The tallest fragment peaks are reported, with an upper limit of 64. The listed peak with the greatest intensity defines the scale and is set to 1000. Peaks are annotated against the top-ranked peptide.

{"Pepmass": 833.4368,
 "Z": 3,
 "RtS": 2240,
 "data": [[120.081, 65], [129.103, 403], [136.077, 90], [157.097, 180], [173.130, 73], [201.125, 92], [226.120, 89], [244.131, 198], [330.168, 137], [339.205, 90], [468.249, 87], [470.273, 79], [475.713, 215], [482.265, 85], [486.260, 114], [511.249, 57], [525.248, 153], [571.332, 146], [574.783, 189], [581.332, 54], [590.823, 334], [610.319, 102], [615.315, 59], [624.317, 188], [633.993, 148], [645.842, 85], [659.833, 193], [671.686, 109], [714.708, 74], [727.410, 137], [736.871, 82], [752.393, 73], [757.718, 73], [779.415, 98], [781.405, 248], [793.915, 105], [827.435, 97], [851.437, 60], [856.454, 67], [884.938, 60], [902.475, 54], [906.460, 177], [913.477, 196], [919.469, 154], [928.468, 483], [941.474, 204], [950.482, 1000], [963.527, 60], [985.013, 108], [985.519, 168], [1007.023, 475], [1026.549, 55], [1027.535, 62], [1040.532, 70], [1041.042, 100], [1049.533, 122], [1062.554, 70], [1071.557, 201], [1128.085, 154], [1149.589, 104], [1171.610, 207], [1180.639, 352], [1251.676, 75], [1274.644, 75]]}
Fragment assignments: {"950.48": "y19^2+", "1007.02": "y20^2+", "129.10": "a2", "1180.64": "y12", "590.82": "y12^2+", "781.41": "y23^3+", "1171.61": "y23^2+", "941.47": "y19-H2O^2+", "1071.56": "y21^2+", "244.13": "b3", "913.48": "y9", "157.10": "b2", "1128.09": "y22^2+", "330.17": "int(SLE)", "727.41": "y7", "486.26": "b5", "827.44": "precursor-H2O^3+", "201.13": "int(SL)", "339.21": "b4-H2O", "226.12": "b3-H2O", "468.25": "b5-H2O", "470.27": "y4", "1251.68": "y13", "752.39": "y22^3+", "173.13": "int(SL-CO)", "1062.55": "y21-H2O^2+", "856.45": "y8", "851.44": "y17^2+", "511.25": "int(PGLGEG)", "1026.55": "y10", "581.33": "b6-H2O"}
Interpretation: GVSLELPTDVVVAPGLGEGVTPTPR and a calcium ion in place of two protons (+37.947 Da), position not fixed by the fragments (very likely, 90%)
Protein match: Phosphoglycerate kinase (pgk, A0A8S0WDY2) | Residues: 258-282 | Taxon: Acididesulfobacillus acetoxydans

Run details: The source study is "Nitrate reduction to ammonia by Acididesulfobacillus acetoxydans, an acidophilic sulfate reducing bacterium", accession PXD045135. The sample was taken from Acididesulfobacillus acetoxydans. Sample conditions: strain: DSM 29876; material: cells; medium: anoxic basal medium with glycerol and yeast extract; time: mid-exponential phase; treatment: sulfate as electron acceptor (20 mM sulfate). Proteolytic enzyme: trypsin. The instrument was Orbitrap Exploris 480, and the fragmentation method was HCD.